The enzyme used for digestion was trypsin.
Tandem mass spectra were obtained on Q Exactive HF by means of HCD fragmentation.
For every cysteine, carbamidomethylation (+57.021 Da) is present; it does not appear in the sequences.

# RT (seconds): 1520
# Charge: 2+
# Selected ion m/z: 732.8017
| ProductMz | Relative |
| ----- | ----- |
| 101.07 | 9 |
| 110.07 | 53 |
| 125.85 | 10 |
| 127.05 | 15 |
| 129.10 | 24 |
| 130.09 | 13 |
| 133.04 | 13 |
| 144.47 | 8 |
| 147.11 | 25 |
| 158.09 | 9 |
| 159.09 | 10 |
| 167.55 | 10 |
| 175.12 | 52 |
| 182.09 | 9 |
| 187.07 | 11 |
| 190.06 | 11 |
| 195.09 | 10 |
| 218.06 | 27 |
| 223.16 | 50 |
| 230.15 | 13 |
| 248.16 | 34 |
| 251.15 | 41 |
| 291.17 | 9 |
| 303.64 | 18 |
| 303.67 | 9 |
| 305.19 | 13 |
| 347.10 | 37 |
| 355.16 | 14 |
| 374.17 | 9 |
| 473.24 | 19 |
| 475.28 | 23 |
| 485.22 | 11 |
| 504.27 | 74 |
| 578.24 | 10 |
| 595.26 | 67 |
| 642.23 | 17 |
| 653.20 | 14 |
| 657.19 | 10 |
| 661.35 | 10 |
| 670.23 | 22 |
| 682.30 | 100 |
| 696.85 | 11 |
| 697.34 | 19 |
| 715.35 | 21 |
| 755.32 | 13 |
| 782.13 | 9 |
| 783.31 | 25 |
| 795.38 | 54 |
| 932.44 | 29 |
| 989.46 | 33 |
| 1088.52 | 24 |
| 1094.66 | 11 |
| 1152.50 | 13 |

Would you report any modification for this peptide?
Negative.

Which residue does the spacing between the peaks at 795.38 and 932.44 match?
Observed difference: 137.06. Matching residue: histidine (H). Residue mass: 137.06.

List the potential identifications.
* CGEEGHLSPYCR [secure, 99%]

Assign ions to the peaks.
682.30 [y5], 595.26 [y4], 795.38 [y6], 110.07 [imm. H], 175.12 [y1], 223.16 [internal HL-CO], 251.15 [internal HL], 347.10 [b3], 989.46 [y8], 932.44 [y7], 218.06 [b2], 783.31 [b7], 670.23 [b6], 642.23 [a6], 755.32 [a7], 133.04 [a1], 190.06 [a2], 187.07 [internal GE], 195.09 [internal GH], 578.24 [y4-NH3], 158.09 [y1-NH3]

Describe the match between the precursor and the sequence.
The calculated value is m/z 732.8034, and the resulting error is -2.3 ppm.

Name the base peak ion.
It is y5 at m/z 682.30: the last 5 residues (SPYCR), charge 1+.

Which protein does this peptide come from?
Zinc finger CCHC domain-containing protein 3 (ZCCHC3, Q9NUD5, Homo sapiens), residues 356 to 367.

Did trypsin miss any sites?
No missed sites.